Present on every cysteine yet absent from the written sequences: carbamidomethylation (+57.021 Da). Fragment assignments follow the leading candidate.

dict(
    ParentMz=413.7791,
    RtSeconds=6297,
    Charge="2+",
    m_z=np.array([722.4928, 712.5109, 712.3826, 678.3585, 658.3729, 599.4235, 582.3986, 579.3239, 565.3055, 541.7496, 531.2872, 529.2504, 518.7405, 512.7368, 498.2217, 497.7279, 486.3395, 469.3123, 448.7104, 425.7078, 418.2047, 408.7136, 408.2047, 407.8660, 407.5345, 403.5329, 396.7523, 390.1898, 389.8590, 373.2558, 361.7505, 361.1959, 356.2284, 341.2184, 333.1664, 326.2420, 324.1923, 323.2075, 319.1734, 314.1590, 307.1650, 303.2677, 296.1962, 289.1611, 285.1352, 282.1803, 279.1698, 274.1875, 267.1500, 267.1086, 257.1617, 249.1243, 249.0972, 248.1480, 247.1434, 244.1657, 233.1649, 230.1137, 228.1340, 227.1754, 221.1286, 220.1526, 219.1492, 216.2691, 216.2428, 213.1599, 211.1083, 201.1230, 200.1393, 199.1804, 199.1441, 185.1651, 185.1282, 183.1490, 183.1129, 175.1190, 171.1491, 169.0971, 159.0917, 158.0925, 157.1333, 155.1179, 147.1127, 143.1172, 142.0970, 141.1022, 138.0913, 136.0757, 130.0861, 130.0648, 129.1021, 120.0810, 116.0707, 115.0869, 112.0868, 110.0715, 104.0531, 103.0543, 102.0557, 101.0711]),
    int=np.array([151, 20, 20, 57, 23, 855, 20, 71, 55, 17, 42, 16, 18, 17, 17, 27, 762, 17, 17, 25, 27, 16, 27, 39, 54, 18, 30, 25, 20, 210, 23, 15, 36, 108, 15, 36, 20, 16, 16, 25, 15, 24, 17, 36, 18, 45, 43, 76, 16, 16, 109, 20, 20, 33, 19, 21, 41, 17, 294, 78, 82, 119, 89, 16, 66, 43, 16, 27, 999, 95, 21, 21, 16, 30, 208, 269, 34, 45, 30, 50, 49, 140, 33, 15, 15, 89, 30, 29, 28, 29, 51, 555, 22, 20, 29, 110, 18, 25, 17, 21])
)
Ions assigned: 175.12 is y(1) | 274.19 is y(2) | 373.26 is y(3) | 486.34 is y(4) | 599.42 is y(5) | 712.51 is y(6) | 228.13 is b(2) | 341.22 is b(3) | 158.09 is y(1)-NH3 | 257.16 is y(2)-NH3 | 356.23 is y(3)-NH3 | 469.31 is y(4)-NH3 | 582.40 is y(5)-NH3 | 211.11 is b(2)-NH3 | 323.21 is b(3)-H2O | 324.19 is b(3)-NH3 | 200.14 is a(2) | 171.15 is int. VV-CO | 185.17 is int. LV-CO | 199.14 is int. VV | 199.18 is int. LI-CO | 213.16 is int. LV | 227.18 is int. LI | 326.24 is int. ILV | 112.09 is imm(R-NH3)
Putative IDs:
- NLILVVR 99%
Modified residues: none; Chemical formula: C38H71N11O9; Calculated monoisotopic mass: 825.5436 Da; Error: +0.0 ppm; Bonds covered: 6 of 6; Source protein: Clathrin heavy chain 1 (CLTC, Q00610); Position in protein: 831-837; Measured neutral mass: 825.544 Da

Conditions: Species of origin: Homo sapiens. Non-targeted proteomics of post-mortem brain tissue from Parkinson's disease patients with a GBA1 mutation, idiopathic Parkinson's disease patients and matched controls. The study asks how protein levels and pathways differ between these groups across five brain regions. The sample: material: brain tissue; clinical group: idiopathic Parkinson's disease. Proteins were digested with trypsin. Mass spectrometer: Q Exactive HF. Fragmentation method: HCD.